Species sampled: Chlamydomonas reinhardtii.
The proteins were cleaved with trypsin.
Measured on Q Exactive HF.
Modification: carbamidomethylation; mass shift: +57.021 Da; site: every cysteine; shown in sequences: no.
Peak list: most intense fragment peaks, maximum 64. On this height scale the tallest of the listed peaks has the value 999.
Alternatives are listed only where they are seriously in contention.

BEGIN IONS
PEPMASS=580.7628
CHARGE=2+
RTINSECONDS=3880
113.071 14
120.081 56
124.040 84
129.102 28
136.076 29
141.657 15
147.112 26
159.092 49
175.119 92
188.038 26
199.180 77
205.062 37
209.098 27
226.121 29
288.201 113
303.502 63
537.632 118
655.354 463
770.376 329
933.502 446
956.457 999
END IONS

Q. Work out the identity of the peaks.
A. 175.119 = y1 +R, 655.354 = y5, 770.376 = y6 +D, 956.457 = y7 +W, 205.062 = b2 +GM[Oxidation], 120.081 = imm F, 159.092 = imm W

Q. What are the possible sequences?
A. GM[Oxidation]WDFFVSR (confident)

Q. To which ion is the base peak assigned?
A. Assignment for m/z 956.457: y7, i.e. the last 7 residues (WDFFVSR), charge 1+.